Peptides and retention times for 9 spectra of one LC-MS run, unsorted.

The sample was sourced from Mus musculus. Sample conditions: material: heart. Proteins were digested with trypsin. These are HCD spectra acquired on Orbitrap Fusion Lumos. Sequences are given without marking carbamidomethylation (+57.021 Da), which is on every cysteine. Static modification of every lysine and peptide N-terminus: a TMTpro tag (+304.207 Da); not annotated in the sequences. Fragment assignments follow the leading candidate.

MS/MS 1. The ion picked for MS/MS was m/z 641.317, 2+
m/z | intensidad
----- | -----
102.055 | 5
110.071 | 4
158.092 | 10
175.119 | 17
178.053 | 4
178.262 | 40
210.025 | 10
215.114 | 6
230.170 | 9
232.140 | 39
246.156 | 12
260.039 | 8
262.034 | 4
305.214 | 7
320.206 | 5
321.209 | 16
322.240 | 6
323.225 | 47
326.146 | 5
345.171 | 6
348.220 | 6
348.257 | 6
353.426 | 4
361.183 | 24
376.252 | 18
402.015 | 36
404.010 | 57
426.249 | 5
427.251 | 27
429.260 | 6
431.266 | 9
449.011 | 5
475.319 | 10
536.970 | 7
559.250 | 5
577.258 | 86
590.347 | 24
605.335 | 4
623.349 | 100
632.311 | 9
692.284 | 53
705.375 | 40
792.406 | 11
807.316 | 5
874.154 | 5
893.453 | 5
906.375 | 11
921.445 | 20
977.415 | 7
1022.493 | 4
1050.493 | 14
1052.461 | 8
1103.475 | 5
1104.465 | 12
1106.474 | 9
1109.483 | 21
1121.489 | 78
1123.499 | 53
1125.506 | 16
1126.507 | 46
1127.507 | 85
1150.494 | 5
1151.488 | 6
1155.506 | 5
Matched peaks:
mz,ion
577.258,y5
692.284,y6
705.375,b4
232.140,y2
361.183,y3
590.347,b3
921.445,b6
376.252,b1
175.119,y1
1050.493,b7
906.375,y8
792.406,b5
158.092,y1-NH3
475.319,b2
632.311,precursor-H2O 2+
305.214,cleaved tag
215.114,y2-NH3
348.257,a1
102.055,immonium E
893.453,a6
807.316,y7
559.250,y5-H2O
1022.493,a7
Top hit: AVDDSEEGR
P(correct): 0.99
RT (min): 12.4

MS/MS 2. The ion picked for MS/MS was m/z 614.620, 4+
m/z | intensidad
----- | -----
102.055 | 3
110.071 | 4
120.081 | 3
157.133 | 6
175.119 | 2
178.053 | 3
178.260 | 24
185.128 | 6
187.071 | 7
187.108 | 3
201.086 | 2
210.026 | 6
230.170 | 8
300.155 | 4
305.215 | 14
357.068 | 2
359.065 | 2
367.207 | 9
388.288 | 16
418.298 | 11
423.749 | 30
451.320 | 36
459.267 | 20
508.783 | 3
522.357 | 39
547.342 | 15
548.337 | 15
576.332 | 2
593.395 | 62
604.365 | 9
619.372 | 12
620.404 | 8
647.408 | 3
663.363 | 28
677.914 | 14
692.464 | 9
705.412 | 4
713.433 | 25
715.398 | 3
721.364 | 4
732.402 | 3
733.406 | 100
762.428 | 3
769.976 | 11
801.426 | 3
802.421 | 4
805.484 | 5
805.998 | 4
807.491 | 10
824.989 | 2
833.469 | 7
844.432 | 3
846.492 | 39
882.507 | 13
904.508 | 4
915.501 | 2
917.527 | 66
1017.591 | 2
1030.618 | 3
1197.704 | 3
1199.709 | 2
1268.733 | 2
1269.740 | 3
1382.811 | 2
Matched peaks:
mz,ion
733.406,b4
917.527,b6
593.395,y3
846.492,b5
522.357,y2
451.320,y1
663.363,internal DKD
713.433,y8 2+
548.337,internal DK
547.342,b2
677.914,y7 2+
305.215,cleaved tag
882.507,b11 2+
619.372,internal ADK
418.298,b1
769.976,y9 2+
807.491,y5
692.464,y4
604.365,b3
620.404,y6 2+
187.071,internal EG
157.133,internal LA-CO
185.128,internal LA
300.155,internal GEL
705.412,a4
102.055,immonium E
762.428,internal DKDV
1030.618,b7
647.408,internal KDV
715.398,b4-H2O
824.989,b10 2+
Top hit: LEGELALADKDVAAK
P(correct): 0.99
RT (min): 72.1

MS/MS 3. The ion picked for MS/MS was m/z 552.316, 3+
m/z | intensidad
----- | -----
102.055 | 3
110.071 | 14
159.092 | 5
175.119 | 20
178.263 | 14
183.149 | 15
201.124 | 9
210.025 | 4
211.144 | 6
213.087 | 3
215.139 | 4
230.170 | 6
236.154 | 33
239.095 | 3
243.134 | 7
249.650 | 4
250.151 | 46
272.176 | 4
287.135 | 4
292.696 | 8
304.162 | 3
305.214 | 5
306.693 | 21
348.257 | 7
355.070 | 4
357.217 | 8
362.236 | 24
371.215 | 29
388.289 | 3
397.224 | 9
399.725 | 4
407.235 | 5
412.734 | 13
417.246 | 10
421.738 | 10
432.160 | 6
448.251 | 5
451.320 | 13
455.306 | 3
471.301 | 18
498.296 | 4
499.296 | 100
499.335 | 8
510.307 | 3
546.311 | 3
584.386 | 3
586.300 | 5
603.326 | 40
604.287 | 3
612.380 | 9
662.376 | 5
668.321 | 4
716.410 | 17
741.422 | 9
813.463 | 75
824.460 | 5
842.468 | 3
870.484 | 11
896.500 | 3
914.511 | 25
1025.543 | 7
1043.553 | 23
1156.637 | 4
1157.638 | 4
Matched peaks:
mz,ion
499.296,b2
813.463,y6
250.151,b2 2+
603.326,y4
371.215,b4 2+
914.511,y7
362.236,b1
1043.553,y8
306.693,b3 2+
175.119,y1
471.301,a2
716.410,y5
183.149,internal PI-CO
110.071,immonium H
412.734,b5-H2O 2+
417.246,y3
421.738,b5 2+
397.224,internal PIW
612.380,b3
741.422,b4
243.134,internal LE
1025.543,y8-H2O
211.144,internal PI
407.235,y6 2+
159.092,immonium W
824.460,b5-H2O
586.300,y4-NH3
305.214,cleaved tag
287.135,y2-NH3
1157.638,y9 M+1
215.139,internal LE-CO
1156.637,y9
102.055,immonium E
842.468,b5
896.500,y7-H2O
304.162,y2
584.386,a3
546.311,precursor-H2O 3+
510.307,internal PIWI
Top hit: GHLETPIWIER
P(correct): 0.99
RT (min): 58.0

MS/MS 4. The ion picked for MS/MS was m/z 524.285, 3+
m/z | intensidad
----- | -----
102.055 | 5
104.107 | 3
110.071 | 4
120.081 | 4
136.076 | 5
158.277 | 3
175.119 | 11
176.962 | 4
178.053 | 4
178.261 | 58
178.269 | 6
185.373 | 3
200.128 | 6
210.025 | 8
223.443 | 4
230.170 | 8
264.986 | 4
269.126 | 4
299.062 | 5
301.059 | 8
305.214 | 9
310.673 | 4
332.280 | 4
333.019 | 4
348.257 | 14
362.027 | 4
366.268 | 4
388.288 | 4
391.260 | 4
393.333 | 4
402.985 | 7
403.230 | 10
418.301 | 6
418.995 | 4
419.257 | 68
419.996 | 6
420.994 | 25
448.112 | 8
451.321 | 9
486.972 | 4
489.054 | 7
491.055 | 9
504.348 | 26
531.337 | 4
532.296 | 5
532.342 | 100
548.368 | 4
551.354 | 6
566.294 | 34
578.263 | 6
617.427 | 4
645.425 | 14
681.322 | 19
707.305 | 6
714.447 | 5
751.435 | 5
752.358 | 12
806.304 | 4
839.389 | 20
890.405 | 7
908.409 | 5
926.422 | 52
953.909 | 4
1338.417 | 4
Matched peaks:
mz,ion
532.342,b2
419.257,b1
926.422,y8
566.294,y4
504.348,a2
839.389,y7
681.322,y5
645.425,b3
752.358,y6
175.119,y1
403.230,y3
305.214,cleaved tag
102.055,immonium E
136.076,immonium Y
908.409,y8-H2O
714.447,b4-H2O
617.427,a3
391.260,a1
Top hit: NILSSADYVER
P(correct): 0.99
RT (min): 55.0

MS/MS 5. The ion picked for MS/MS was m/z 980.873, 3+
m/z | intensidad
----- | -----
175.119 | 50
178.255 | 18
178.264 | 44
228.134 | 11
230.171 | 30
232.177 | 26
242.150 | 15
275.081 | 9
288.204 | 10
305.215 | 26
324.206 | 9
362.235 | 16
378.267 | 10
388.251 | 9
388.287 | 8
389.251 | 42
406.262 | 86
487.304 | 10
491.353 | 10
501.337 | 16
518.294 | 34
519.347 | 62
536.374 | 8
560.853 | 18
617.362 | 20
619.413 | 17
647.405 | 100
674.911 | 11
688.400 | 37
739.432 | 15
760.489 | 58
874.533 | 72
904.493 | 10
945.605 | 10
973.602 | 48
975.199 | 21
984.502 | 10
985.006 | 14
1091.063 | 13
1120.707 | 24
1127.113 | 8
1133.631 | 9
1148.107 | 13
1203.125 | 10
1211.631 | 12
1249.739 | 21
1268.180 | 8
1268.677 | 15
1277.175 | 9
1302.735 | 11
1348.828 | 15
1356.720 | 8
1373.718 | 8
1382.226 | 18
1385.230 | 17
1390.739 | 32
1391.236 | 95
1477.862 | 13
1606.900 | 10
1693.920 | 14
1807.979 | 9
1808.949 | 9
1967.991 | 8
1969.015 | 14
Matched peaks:
mz,ion
647.405,b3
406.262,b1
874.533,b5
519.347,b2
760.489,b4
175.119,y1
973.602,b6
389.251,y3
688.400,y6
518.294,y4
305.215,cleaved tag
1120.707,y7
975.199,precursor-NH3 3+
1249.739,y8
617.362,y5
560.853,y7 2+
619.413,a3
501.337,b2-H2O
739.432,y10 2+
1268.677,y19 2+ M+1
242.150,internal IQ
985.006,y14 2+ M+1
1693.920,y12
1477.862,y10
1091.063,y16 2+
1211.631,y18 2+
228.134,internal LN
674.911,y9 2+
288.204,y2
378.267,a1
904.493,y13 2+
491.353,a2
1606.900,y11
945.605,a6
984.502,y14 2+
1203.125,y18-NH3 2+
1133.631,b7
1807.979,y13
275.081,internal CN
1967.991,y14
1127.113,b14 2+
1268.180,y19 2+
Top hit: TIQLNVCNSEEVEKAVETIR
P(correct): 0.99
RT (min): 81.3

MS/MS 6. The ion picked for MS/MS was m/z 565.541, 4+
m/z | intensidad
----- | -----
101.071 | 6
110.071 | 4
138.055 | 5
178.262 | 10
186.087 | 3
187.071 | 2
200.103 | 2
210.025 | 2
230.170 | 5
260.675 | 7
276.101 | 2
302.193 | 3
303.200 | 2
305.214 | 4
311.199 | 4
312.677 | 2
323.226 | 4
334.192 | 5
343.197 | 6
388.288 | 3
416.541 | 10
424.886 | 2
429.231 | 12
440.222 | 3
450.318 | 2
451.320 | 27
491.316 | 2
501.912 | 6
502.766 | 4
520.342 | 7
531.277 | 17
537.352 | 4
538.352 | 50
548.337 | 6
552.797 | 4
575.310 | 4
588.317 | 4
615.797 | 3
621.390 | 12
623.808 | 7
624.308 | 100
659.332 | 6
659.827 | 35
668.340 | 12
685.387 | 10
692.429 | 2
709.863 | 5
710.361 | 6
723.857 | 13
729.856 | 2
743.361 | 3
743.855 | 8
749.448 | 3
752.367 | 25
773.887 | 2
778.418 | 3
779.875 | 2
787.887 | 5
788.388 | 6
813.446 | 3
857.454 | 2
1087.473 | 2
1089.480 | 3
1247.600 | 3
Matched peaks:
mz,ion
624.308,b9 2+
538.352,y2
659.827,b10 2+
451.320,y1
752.367,b12 2+
531.277,b7 2+
723.857,b11 2+
429.231,b5 2+
621.390,y3-CH4SO
416.541,b9 3+
685.387,y3
743.855,b12-NH3 2+
520.342,y2-H2O
260.675,y2-H2O 2+
101.071,immonium Q
343.197,y3 2+
501.912,b12 3+
788.388,b13 2+ M+1
334.192,y3-H2O 2+
787.887,b13 2+
502.766,b6 2+
311.199,y3-CH4SO 2+
305.214,cleaved tag
110.071,immonium H
749.448,y5-CH4SO
813.446,y5
743.361,b12-H2O 2+
186.087,internal QG
615.797,b9-NH3 2+
1247.600,b9
440.222,b10 3+
276.101,internal GAM(+15.99)
692.429,y4-CH4SO
200.103,internal AQ
187.071,internal AD
857.454,b5
Top hit: RHSGDFGADAQGAM(+15.99)SK
P(correct): 0.99
RT (min): 16.7

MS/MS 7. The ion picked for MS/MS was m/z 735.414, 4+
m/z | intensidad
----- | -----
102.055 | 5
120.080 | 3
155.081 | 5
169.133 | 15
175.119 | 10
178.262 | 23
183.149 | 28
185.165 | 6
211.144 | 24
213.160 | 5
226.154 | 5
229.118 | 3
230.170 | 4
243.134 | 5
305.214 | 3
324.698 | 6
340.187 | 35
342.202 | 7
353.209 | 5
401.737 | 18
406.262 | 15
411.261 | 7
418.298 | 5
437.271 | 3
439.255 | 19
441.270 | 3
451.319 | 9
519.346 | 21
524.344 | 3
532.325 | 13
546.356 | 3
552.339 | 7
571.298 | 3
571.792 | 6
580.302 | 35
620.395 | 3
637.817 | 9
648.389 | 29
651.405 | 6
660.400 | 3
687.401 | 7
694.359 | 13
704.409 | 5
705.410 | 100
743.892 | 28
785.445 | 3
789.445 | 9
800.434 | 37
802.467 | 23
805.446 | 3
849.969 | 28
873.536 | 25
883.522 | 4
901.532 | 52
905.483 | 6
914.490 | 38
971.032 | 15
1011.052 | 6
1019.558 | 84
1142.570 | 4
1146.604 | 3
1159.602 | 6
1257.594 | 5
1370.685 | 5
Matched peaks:
mz,ion
705.410,b4
1019.558,y17 2+
901.532,b6
914.490,y15 2+
800.434,y13 2+
580.302,y9 2+
340.187,internal PLE
648.389,b3
183.149,internal PL-CO
849.969,y14 2+
743.892,y12 2+
873.536,a6
211.144,internal PL
802.467,b5
519.346,b2
439.255,internal VPLE
401.737,y6 2+
406.262,b1
971.032,y16 2+
694.359,y11 2+
532.325,y4
175.119,y1
637.817,y10 2+
552.339,internal PLEVI
342.202,internal LEV
687.401,b4-H2O
905.483,y15-H2O 2+
1159.602,y9
571.792,y9-NH3 2+
1011.052,y17-NH3 2+
651.405,internal PLEVIV
185.165,internal VI-CO
213.160,internal VI
155.081,internal GP
102.055,immonium E
243.134,internal LE
1370.685,y11-NH3
1257.594,y10-NH3
1142.570,y9-NH3
883.522,b6-H2O
785.445,y6-NH3
620.395,a3
571.298,y9-H2O 2+
305.214,cleaved tag
229.118,internal EV
120.080,immonium F
441.270,internal EVIV
Top hit: TLEGPVPLEVIVIDQNDNRPIFR
P(correct): 0.99
RT (min): 98.5

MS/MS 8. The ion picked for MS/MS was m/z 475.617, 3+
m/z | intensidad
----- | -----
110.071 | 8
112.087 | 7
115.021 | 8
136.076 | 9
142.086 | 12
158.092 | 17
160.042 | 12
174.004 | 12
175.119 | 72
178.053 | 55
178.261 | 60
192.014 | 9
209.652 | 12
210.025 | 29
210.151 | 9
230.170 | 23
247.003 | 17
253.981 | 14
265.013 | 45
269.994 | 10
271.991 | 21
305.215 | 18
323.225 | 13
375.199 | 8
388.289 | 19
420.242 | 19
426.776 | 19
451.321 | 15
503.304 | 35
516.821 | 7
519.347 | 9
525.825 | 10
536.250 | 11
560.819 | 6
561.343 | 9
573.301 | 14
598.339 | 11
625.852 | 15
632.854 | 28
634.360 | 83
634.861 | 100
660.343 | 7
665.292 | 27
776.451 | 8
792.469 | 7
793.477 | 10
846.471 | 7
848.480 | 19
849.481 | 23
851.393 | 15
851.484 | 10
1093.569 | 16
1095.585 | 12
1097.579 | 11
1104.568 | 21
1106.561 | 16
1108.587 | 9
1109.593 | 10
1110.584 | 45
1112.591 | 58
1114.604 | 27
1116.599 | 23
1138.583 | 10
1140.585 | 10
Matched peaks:
mz,ion
175.119,y1
503.304,y6 2+
420.242,b1
426.776,b2 2+
305.215,cleaved tag
158.092,y1-NH3
573.301,y5
525.825,b4 2+
561.343,b5 2+
375.199,y3
112.087,immonium R-NH3
516.821,b4-H2O 2+
Top hit: DKPTAER
P(correct): 0.95
RT (min): 13.6

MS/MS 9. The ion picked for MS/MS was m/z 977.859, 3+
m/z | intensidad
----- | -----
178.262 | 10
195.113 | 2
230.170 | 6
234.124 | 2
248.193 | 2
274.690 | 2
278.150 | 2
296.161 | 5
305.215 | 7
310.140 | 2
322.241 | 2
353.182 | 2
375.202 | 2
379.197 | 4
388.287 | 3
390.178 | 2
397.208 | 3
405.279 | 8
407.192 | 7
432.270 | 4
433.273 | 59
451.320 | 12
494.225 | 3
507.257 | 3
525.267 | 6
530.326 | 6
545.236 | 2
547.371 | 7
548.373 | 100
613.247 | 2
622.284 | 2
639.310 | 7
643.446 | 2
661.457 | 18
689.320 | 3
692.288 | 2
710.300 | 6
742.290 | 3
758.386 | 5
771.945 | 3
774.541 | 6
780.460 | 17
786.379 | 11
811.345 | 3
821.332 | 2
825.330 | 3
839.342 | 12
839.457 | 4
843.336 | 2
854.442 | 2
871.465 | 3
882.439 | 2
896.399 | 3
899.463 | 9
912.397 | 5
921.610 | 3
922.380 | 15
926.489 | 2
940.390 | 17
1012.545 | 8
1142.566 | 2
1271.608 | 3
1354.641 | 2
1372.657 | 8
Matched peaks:
mz,ion
548.373,y2
433.273,b1
661.457,y3
780.460,y11 2+
451.320,y1
405.279,a1
1372.657,b10
639.310,internal PPTTQN
305.215,cleaved tag
407.192,internal PPPD
774.541,y4
525.267,internal PPTTQ
530.326,b2
296.161,internal TPP
839.457,b5
1271.608,b9
397.208,internal TPPT
771.945,y11-NH3 2+
921.610,y5
494.225,internal PPPDS
1142.566,b8
195.113,internal PP
613.247,internal PPDSSE
375.202,internal NFI
278.150,internal TPP-H2O
310.140,internal PPD
274.690,y2 2+
926.489,b6
390.178,internal QNF
1354.641,b10-H2O
643.446,y3-H2O
Top hit: QPPPDSSEETPPTTQNFIIPK
P(correct): 0.99
RT (min): 67.1